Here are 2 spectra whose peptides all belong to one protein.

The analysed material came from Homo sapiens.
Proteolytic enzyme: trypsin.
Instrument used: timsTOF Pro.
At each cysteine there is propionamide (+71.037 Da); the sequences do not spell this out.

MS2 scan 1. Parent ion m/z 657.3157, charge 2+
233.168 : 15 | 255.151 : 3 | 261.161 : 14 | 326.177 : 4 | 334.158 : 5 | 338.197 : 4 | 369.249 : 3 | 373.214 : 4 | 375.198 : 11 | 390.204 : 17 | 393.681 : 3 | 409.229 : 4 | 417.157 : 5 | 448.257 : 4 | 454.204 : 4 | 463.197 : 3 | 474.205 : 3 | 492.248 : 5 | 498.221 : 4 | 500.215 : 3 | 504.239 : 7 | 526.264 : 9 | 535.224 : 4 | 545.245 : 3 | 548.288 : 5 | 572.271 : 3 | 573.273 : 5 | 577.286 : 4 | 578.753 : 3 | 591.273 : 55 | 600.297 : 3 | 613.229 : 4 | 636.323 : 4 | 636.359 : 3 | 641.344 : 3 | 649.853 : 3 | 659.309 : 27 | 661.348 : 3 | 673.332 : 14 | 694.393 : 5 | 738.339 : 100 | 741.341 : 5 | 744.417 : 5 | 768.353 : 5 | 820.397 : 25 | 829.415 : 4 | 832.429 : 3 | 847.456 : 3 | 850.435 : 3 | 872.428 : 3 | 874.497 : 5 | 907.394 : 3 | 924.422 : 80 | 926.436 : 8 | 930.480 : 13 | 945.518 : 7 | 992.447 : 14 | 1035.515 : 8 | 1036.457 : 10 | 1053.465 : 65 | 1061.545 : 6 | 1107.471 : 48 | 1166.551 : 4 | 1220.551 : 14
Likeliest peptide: FLEWFSEEAR (almost certain, 99%)
Annotated peaks: a2 233.168, b2 261.161, y3 375.198, b3 390.204, y7-17^2+ 454.204, EWF internal 463.197, y4 504.239, y5 591.273, y6 738.339, y7-17 907.394, y7 924.422, y8 1053.465, y9 1166.551

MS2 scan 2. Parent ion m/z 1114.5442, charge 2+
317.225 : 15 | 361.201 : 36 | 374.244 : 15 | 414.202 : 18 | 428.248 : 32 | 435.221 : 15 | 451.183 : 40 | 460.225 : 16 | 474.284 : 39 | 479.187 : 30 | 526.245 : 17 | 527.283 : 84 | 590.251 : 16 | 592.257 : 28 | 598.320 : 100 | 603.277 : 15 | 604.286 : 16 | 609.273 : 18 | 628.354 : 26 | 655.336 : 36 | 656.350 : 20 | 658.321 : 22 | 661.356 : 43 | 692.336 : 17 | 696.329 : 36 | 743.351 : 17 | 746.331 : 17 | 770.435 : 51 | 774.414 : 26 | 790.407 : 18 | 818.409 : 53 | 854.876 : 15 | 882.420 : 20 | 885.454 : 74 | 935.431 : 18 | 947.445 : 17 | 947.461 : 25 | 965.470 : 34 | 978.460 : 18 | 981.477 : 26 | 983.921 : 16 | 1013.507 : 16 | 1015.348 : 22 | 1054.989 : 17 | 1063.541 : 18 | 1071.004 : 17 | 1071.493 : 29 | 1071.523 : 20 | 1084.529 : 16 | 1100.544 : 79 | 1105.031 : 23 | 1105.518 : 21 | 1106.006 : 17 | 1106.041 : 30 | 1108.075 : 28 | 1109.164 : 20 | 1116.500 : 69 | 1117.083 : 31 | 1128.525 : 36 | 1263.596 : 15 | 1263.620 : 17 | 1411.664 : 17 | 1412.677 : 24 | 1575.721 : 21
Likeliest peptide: AADVGLAGYFYSQDPAQIWR (almost certain, 99%)
Annotated peaks: y2 361.201, b5 414.202, y3 474.284, b6 527.283, b7 598.320, b8 655.336, y5-17 656.350, y6 770.435, a9 790.407, b9 818.409, y7 885.454, b10-18 947.461, b10 965.470, y8 1013.507, y9 1100.544, precursor-18^2+ 1105.518, precursor-17^2+ 1106.041, b11 1128.525, y10 1263.620

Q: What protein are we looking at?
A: Succinate-semialdehyde dehydrogenase, mitochondrial (ALDH5A1, P51649).

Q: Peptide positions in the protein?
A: FLEWFSEEAR (163-172), AADVGLAGYFYSQDPAQIWR (461-480).

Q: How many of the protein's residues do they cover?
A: 30 of 535 residues covered (6%).